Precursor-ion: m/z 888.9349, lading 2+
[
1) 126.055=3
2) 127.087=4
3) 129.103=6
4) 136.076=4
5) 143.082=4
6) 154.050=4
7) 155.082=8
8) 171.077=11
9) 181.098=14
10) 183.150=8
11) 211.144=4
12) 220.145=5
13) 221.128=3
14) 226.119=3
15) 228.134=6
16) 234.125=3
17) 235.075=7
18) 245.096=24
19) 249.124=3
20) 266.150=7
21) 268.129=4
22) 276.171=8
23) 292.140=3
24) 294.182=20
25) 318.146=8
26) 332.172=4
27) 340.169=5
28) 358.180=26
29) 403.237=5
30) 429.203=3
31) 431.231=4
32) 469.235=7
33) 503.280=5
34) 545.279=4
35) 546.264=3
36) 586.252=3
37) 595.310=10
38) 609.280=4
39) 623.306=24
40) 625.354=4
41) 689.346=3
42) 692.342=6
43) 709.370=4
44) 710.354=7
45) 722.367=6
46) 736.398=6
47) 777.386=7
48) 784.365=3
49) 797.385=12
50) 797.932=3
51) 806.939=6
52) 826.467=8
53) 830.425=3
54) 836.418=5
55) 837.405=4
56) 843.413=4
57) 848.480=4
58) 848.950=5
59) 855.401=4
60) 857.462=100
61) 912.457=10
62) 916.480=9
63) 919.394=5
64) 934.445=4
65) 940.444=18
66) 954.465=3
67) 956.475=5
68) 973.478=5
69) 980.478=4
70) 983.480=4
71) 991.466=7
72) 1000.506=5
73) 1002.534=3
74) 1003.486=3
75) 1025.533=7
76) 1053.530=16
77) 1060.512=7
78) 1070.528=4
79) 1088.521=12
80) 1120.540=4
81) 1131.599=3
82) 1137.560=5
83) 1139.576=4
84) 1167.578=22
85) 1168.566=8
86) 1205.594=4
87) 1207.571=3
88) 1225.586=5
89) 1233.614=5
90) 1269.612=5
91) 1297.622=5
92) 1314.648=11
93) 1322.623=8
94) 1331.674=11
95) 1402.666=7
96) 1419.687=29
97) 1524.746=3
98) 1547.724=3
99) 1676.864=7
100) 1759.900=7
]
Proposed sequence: M[Oxidation]PLPPHPGHPGYINFS
Match confidence: almost certain, 99%
Mods: oxidation on M1; Formula: C83H117N21O21S; Calculated monoisotopic mass: 1775.8454 Da; Precursor mass error: +5.6 ppm; Share of listed intensity explained: 36%; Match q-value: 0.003; Neutral mass: 1775.855 Da; Order not shown by the fragments: M1-P2, P10-Y12, I13-N14
Ions assigned:
imm Y	136.076
b2-CH4SO	181.098
b2	245.096
int(HPG)	292.140
b3-CH4SO	294.182
int(PGY)	318.146
int(PPH)	332.172
b3-H2O	340.169
b3	358.180
int(HPGH)	429.203
int(PGYI)	431.231
int(PGHPGY)	609.280
int(PPHPGH)	623.306
b6	689.346
int(PGYINF)	692.342
y13++	710.354
y7	797.385
b15++	836.418
b8	843.413
b9-CH4SO	916.480
y8	934.445
b9	980.478
y9	991.466
y10	1088.521
y11-H2O	1207.571
y11	1225.586
b12-CH4SO	1233.614
b12	1297.622
y12	1322.623
y13-NH3	1402.666
y13	1419.687
b14	1524.746

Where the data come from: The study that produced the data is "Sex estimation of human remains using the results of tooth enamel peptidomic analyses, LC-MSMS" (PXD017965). Taxon: Homo sapiens. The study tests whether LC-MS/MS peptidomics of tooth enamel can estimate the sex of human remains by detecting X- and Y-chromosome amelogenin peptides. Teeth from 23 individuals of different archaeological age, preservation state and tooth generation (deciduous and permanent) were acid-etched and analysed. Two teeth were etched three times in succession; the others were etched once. The peptides under study were measured in the absence of a protease digestion step. Mass spectrometer used: Q Exactive.